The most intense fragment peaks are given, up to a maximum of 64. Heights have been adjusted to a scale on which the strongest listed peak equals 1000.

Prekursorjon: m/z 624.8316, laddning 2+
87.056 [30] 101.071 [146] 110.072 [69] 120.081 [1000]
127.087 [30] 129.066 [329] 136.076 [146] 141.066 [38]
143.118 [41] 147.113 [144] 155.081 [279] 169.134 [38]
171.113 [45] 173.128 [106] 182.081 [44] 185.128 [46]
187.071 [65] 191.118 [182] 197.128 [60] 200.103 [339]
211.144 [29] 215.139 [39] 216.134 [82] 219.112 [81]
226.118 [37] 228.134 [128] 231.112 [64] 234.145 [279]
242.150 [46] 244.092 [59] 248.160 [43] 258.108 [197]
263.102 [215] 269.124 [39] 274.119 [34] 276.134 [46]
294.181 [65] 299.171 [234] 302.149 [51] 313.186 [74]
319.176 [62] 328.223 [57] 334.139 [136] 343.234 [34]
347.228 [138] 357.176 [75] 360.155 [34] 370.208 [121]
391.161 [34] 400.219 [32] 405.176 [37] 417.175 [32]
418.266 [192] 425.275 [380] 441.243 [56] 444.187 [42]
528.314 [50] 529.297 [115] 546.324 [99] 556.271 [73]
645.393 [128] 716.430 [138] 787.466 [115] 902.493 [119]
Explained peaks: y1 +K 147.113, y2 +S 234.145, y3 +L 347.228, y4 +A 418.266, y5 +Q 546.324, y6 +V 645.393, y7 +A 716.430, y8 +A 787.466, y9 +D 902.493, b2 +AG 129.066, b3 +A 200.103, y2-H2O 216.134, y5-H2O 528.314, y5-NH3 529.297, b5-H2O 444.187, a2 101.071, int(AV-CO) 143.118, int(AV) 171.113, int(AL) 185.128, int(DA) 187.071, int(AF-CO) 191.118, int(AF) 219.112, int(VQ) 228.134, int(AAV) 242.150, int(DAA) 258.108, int(FD) 263.102, int(GAF) 276.134, int(AVQ) 299.171, int(QAL) 313.186, int(AFD) 334.139, int(DAAV) 357.176, int(AAVQ) 370.208, int(GAFD) 391.161, int(QALS) 400.219, int(AFDA) 405.176, imm F 120.081
Candidate: AGAFDAAVQALSK (99%)
Mods: none | Explained intensity: 72% | Bonds covered: 11 of 12 | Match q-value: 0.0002 | From protein: Coatomer subunit alpha (COP1, P53622) | Residues: 917-929 | Species: Saccharomyces cerevisiae | Neutral mass: 1247.649 Da

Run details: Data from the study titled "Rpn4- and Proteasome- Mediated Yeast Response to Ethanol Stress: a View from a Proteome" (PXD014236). The biological material was derived from Saccharomyces cerevisiae. Sample conditions: medium: YPD. Digested with trypsin. The experiment used Q Exactive HF as its mass spectrometer.